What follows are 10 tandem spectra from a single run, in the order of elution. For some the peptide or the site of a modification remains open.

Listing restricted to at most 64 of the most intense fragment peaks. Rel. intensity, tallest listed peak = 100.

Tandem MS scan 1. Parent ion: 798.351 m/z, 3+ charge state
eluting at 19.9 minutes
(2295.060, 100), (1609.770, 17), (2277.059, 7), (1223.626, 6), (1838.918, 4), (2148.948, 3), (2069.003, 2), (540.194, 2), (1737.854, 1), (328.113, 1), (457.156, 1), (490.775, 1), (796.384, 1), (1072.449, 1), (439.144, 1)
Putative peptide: (ac)-S(ph)DTETKPSSDGGEKKDGEYIK
ID confidence: medium, 75%
Alternatives: (ac)-SDT(ph)ETKPSSDGGEKKDGEYIK (very low, 10%); something else (very low, 15%)
From protein: Small ubiquitin-related modifier (LOC113092351, A0A6P6NYI8) | Position in protein: 2-22 | Observed mass: 2392.031 Da
Matched peaks, assuming the first: 1609.770 is y15, 1223.626 is y11, 1838.918 is y17, 2148.948 is b20-H3PO4, 2069.003 is y19, 1737.854 is y16, 328.113 is b3-H3PO4, 457.156 is b4-H3PO4, 490.775 is y8²⁺, 796.384 is y15-H2O²⁺, 1072.449 is b10-H3PO4

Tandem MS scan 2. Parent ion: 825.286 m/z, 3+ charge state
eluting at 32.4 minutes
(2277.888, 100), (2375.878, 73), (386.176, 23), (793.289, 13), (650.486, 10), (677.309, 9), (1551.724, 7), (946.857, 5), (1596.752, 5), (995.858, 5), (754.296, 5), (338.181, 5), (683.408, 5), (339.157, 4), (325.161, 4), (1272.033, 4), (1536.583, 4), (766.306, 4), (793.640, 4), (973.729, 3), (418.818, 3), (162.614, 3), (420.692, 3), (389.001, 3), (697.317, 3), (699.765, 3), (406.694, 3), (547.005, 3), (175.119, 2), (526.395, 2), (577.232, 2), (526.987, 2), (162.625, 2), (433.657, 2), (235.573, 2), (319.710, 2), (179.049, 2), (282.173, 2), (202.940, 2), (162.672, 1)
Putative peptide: GGRDPGHYS(ph)EDEDS(ph)DTEEYR
ID confidence: fairly high, 85%
Alternatives: something else (very low, 15%)
Chemical formula: C93H134N28O48P2 | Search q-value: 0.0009 | Observed mass: 2472.836 Da
Matched peaks: 386.176 is b4, 677.309 is b7, 995.858 is y16-H3PO4²⁺, 338.181 is y2, 339.157 is b7²⁺, 420.692 is b8²⁺, 697.317 is y5, 175.119 is y1, 577.232 is b11-H3PO4²⁺

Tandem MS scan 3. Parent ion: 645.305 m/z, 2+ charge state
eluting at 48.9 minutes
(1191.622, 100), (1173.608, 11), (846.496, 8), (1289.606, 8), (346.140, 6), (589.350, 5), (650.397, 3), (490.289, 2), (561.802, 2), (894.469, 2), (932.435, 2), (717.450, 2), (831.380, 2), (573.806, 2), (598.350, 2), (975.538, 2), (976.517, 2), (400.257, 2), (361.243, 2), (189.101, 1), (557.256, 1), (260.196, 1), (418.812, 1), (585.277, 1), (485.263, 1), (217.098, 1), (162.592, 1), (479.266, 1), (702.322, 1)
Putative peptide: S(ph)FEEKVETLK
ID confidence: low, 60%
Alternatives: S(ph)FEEKVETIK (very low, 35%)
Observed mass: 1288.595 Da
Matched peaks, assuming the first: 846.496 is y7, 1289.606 is parent, 346.140 is b3-H3PO4, 589.350 is y5, 490.289 is y4, 561.802 is y9²⁺, 932.435 is b8-H3PO4, 717.450 is y6, 831.380 is b7-H3PO4, 975.538 is y8, 361.243 is y3, 260.196 is y2, 217.098 is b2-H3PO4, 479.266 is y8-H2O²⁺

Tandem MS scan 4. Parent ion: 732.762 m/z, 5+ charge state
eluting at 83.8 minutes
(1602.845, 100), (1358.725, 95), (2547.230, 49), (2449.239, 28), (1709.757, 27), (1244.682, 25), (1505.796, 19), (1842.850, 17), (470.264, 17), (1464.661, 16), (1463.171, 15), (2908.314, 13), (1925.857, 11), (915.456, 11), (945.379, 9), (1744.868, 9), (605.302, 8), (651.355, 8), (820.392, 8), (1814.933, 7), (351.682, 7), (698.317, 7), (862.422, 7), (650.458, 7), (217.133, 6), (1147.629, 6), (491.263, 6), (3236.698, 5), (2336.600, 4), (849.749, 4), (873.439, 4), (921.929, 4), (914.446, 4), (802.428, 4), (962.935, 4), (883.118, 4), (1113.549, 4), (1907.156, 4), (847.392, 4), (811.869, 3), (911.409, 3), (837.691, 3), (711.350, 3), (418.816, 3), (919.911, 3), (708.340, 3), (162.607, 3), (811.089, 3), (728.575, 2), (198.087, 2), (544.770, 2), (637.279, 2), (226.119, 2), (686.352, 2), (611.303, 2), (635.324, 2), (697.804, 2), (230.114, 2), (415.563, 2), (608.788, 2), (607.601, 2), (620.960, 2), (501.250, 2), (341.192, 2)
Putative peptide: GSAPGPPAAGGPPVPSRPGAS(ph)PDPFGGPPPQVPSRPNR
ID confidence: low, 60%
Alternatives: GSAPGPPAAGGPPVPS(ph)RPGASPDPFGGPPPQVPSRPNR (very low, 30%)
Observed mass: 3658.774 Da
Matched peaks, assuming the first: 1602.845 is y15, 1358.725 is y13, 2547.230 is y24, 2449.239 is y24-H3PO4, 1244.682 is y11, 1505.796 is y14, 651.355 is y12²⁺, 820.392 is b11, 1814.933 is y17, 1147.629 is y10, 491.263 is int PGPPAA, 849.749 is y24³⁺, 198.087 is b3-H2O, 226.119 is int PQ, 415.563 is y11³⁺, 341.192 is int PSR

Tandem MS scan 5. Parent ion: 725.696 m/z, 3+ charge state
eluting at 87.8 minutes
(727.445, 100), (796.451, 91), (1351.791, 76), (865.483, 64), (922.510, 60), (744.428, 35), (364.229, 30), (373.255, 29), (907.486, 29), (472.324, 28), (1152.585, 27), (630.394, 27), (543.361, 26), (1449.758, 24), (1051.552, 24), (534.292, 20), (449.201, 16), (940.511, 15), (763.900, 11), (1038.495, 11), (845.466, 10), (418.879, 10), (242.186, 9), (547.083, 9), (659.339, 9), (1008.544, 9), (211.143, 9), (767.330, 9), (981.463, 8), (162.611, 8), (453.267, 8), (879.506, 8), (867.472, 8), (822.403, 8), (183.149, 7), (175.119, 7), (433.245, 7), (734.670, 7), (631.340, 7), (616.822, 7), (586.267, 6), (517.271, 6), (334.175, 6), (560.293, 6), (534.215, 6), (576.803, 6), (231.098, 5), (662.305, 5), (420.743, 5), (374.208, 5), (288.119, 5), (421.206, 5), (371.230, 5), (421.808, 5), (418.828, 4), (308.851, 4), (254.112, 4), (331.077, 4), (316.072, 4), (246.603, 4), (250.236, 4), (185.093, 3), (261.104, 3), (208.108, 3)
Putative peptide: IKEYPLYTEGSS(ph)PSAVVVR
ID confidence: medium, 75%
Alternatives: IKEYPLYTEGS(ph)SPSAVVVR (very low, 20%)
Observed mass: 2174.066 Da
Matched peaks, assuming the first: 727.445 is y7, 744.428 is b6, 364.229 is y7²⁺, 373.255 is y3, 907.486 is b7, 472.324 is y4, 630.394 is y6, 543.361 is y5, 534.292 is b4, 940.511 is y10-H3PO4, 1038.495 is y10, 242.186 is b2, 1008.544 is b8, 211.143 is int PL, 183.149 is int PL-CO, 175.119 is y1, 631.340 is b5, 517.271 is b4-NH3, 560.293 is b9-H2O²⁺, 231.098 is int TE, 374.208 is int YPL, 288.119 is int TEG, 421.206 is int KEY, 371.230 is b3, 185.093 is int PS

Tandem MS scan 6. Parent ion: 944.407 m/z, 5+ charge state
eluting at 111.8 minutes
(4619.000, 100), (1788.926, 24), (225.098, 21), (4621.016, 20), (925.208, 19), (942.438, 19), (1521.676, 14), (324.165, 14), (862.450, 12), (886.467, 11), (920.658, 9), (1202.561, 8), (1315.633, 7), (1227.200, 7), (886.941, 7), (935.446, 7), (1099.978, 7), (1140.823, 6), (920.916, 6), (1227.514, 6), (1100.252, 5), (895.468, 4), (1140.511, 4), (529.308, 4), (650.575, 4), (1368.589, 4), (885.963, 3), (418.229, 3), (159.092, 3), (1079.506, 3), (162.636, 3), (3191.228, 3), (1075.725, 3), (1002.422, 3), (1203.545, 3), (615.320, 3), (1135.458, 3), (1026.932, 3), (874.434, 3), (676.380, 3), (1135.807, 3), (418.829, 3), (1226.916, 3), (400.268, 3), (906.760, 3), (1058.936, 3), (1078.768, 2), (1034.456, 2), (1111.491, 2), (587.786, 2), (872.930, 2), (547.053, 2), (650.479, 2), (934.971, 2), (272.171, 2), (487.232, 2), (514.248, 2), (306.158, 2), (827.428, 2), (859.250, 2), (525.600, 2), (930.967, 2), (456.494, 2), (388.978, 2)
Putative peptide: SHVYKPDDPYLADDMHC(cam)AVS(ph)DSEAYHLGQEETDWFEKPR
ID confidence: low, 45%
Alternatives: SHVYKPDDPYLADDMHC(cam)AVSDS(ph)EAYHLGQEETDWFEKPR (very low, 35%); SHVYKPDDPYLADDMHC(cam)AVSDSEAYHLGQEET(ph)DWFEKPR (very low, 5%)
From protein: LOW QUALITY PROTEIN: protein bassoon (bsnb, A0A6P6QFA5) | Position in protein: 3344-3382 | Observed mass: 4716.999 Da
Matched peaks, assuming the first: 225.098 is b2, 942.438 is b8, 1521.676 is y12, 324.165 is b3, 862.450 is y6, 1202.561 is b10, 1315.633 is b11, 1227.200 is y30³⁺, 529.308 is y4, 1368.589 is y34³⁺, 159.092 is Imm-W, 1203.545 is y20-H3PO4²⁺, 615.320 is b5, 676.380 is y5, 400.268 is y3, 1111.491 is y18²⁺, 272.171 is y2, 487.232 is b4, 306.158 is b3-H2O

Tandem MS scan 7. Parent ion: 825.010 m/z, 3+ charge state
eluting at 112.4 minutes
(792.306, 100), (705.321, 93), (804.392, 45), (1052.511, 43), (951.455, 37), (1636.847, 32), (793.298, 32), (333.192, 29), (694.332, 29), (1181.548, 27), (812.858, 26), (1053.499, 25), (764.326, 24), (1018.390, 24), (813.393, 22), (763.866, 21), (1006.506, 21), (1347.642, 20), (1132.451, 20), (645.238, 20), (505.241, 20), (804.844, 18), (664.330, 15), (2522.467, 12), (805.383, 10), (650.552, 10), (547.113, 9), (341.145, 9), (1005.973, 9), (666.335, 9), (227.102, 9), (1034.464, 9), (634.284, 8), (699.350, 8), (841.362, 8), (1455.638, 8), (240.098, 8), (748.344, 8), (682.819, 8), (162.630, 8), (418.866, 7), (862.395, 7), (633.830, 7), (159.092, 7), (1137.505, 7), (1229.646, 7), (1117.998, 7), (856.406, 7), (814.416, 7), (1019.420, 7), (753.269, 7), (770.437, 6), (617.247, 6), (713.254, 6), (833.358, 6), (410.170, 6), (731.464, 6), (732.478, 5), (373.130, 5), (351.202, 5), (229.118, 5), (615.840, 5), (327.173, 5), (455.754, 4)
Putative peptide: RTS(ph)GYFPENC(cam)ETFVAEGDWK
ID confidence: low, 60%
Alternatives: RT(ph)SGYFPENC(cam)ETFVAEGDWK (very low, 35%)
Observed mass: 2472.008 Da
Matched peaks, assuming the first: 792.306 is b6, 705.321 is y6, 804.392 is y7, 1052.511 is y9, 951.455 is y8, 333.192 is y2, 694.332 is b6-H3PO4, 1181.548 is y10, 1018.390 is b8, 1132.451 is b9, 645.238 is b5, 505.241 is y4, 341.145 is int PEN, 227.102 is int PE, 1034.464 is b9-H3PO4, 634.284 is y5, 841.362 is y14²⁺, 1455.638 is y12, 159.092 is Imm-W, 753.269 is b12-NH3²⁺, 617.247 is y5-NH3, 327.173 is b3-H3PO4

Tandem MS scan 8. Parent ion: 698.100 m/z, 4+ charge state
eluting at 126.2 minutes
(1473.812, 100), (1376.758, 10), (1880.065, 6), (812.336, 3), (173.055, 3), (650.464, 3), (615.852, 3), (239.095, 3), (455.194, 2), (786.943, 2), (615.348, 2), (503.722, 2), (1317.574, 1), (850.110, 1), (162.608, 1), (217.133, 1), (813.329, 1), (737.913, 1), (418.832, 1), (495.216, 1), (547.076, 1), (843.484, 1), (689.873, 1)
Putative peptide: DGASGAHFS(ph)PPLVPFQSSSLRPSVLR
ID confidence: medium, 65%
Alternatives: DGAS(ph)GAHFSPPLVPFQSSSLRPSVLR (very low, 25%)
From protein: 2-aminoethanethiol dioxygenase (LOC113117099, A0A6P6R736) | Position in protein: 131-156 | Observed mass: 2788.371 Da
Matched peaks, assuming the first: 1473.812 is y13, 1376.758 is y12, 1880.065 is y17, 812.336 is b9-H3PO4, 173.055 is b2, 455.194 is b10-H3PO4²⁺, 786.943 is y14²⁺, 615.348 is y11²⁺, 503.722 is b11-H3PO4²⁺, 843.484 is y15²⁺

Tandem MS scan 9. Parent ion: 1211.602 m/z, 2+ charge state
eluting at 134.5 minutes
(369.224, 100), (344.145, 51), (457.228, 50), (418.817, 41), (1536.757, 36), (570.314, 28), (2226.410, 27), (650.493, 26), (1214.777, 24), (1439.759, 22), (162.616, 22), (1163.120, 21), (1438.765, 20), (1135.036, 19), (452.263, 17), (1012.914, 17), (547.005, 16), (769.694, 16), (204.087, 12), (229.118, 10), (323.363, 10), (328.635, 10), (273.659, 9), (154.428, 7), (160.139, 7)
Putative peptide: DLDLIQSTPMESTLSLKT(ph)PPR
ID confidence: medium, 80%
Alternatives: something else (very low, 20%)
Observed mass: 2421.189 Da
Matched peaks: 369.224 is y3, 344.145 is b3, 457.228 is b4, 1536.757 is y13, 570.314 is b5, 1439.759 is y13-H3PO4 M+1, 1438.765 is y13-H3PO4, 452.263 is y4-H3PO4, 229.118 is b2

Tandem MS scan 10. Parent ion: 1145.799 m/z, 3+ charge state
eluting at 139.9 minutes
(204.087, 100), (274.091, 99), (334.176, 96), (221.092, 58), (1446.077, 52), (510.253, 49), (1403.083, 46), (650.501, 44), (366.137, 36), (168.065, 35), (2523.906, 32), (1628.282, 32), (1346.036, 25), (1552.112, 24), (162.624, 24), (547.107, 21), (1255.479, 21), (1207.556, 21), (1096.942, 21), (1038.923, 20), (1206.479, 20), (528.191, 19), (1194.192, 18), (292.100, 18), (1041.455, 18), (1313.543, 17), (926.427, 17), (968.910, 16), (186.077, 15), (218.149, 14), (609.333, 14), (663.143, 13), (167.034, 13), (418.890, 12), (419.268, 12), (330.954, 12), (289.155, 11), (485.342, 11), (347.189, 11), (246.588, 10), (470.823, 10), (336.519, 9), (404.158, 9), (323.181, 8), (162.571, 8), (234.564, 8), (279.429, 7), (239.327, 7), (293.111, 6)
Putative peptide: YGLLSNYDDTMEMAHLES(ph)DEDDTTVYEAK
ID confidence: low, 60%
Alternatives: YGLLSNYDDTMEMAHLESDEDDT(ph)TVYEAK (very low, 15%); YGLLSNYDDT(ph)MEMAHLESDEDDTTVYEAK (very low, 10%); something else (very low, 15%)
From protein: Uncharacterized membrane protein C19orf24 homolog isoform X1 (LOC113110970, A0A6P6QC40) | Position in protein: 103-131 | Observed mass: 3434.375 Da
Matched peaks, assuming the first: 334.176 is b3, 221.092 is b2, 1446.077 is y25-H3PO4²⁺, 510.253 is y4, 1255.479 is b21²⁺, 1206.479 is b21-H3PO4²⁺, 1041.455 is b9, 926.427 is b8, 218.149 is y2, 609.333 is y5, 347.189 is y3

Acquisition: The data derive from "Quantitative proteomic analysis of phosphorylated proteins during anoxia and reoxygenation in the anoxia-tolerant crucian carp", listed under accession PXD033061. Organism(s): Carassius carassius. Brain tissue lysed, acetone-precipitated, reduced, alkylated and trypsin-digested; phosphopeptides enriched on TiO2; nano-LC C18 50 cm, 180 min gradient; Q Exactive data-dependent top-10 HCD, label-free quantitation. Recorded for this sample: material: brain; extract: phosphopeptides (TiO2 enrichment). Peptides were produced with trypsin as the protease. Measured on Q Exactive.